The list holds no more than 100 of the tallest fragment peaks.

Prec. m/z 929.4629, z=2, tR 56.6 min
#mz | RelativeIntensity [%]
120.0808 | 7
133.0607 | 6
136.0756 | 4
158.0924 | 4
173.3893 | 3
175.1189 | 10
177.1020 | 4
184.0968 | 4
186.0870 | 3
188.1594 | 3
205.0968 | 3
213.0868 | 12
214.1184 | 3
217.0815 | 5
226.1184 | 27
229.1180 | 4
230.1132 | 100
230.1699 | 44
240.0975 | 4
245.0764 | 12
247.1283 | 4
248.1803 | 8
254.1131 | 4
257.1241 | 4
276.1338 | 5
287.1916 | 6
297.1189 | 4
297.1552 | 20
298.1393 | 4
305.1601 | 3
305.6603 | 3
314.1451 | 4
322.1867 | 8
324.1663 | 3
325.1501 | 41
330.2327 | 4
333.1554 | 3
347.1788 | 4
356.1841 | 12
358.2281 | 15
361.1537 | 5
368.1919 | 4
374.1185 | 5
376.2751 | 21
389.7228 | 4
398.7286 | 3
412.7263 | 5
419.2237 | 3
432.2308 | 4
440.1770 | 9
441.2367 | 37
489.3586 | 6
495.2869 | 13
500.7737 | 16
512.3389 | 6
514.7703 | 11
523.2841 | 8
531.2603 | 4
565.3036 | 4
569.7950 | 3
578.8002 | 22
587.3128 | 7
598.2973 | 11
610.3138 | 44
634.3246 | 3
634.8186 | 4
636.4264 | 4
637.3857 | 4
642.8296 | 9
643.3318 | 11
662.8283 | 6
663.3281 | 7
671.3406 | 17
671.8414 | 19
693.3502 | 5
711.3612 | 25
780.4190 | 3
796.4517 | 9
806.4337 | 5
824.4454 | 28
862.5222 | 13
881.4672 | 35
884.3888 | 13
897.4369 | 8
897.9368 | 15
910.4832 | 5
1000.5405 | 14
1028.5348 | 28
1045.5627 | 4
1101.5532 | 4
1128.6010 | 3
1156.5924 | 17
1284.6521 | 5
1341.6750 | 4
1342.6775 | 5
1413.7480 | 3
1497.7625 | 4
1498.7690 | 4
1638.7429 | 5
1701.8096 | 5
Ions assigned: 133.06 = y1 +N, 230.11 = y2 +P, 361.15 = y3 +M, 358.23 = b1 +[TMT6plex]-Q, 495.29 = b2 +H, 610.31 = b3 +D, 711.36 = b4 +T, 824.45 = b5 +L, 881.47 = b6 +G, 1028.53 = b7 +F, 514.77 = b7²⁺, 1156.59 = b8 +Q, 578.80 = b8²⁺, 1284.65 = b9 +Q, 642.83 = b9²⁺, 1341.68 = b10 +G, 671.34 = b10²⁺, 1497.76 = b12 +VG, 213.09 = y2-NH3, 693.35 = b4-H2O, 806.43 = b5-H2O, 569.80 = b8-H2O²⁺, 662.83 = b10-NH3²⁺, 330.23 = a1, 796.45 = a5, 1000.54 = a7, 1128.60 = a8, 158.09 = internal-QG-CO, 177.10 = internal-GF-CO, 186.09 = internal-QG, 205.10 = internal-GF, 214.12 = internal-GVG, 217.08 = internal-DT, 257.12 = internal-QQ, 276.13 = internal-FQ, 314.15 = internal-QQG, 333.16 = internal-GFQ, 120.08 = imm F, 230.17 = intact tag, 643.33 = b9²⁺ M+1, 663.33 = b10-NH3²⁺ M+1, 671.84 = b10²⁺ M+1, 1342.68 = b10 M+1, 1498.77 = b12 M+1
First choice: [TMT6plex]-QHDTLGFQQGVGMPN
Conf.: confident, 99%
Chemical formula: C77[13C]4H125N22[15N]O25S | Calculated mass: 1856.9042 Da | Precursor mass error: +3.8 ppm | Backbone bonds with an ion: 13 of 14 | Source protein: Cytochrome c oxidase assembly factor 7 homolog (Coa7, Q9W5N0) | Residues: 252-266 | Protein's organism: Drosophila melanogaster | Precursor neutral mass: 1856.911 Da | Order taken from the database: V11-G12

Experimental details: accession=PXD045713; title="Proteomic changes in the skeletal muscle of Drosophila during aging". organism=Drosophila melanogaster. The sample: run type: fraction series; strain: w1118; material: thorax (skeletal muscle), male; mixed conditions: age 1 week and 8 weeks; fraction: 12. For digestion, trypsin was used. For these measurements the instrument was Orbitrap Fusion and fragmentation was done by HCD.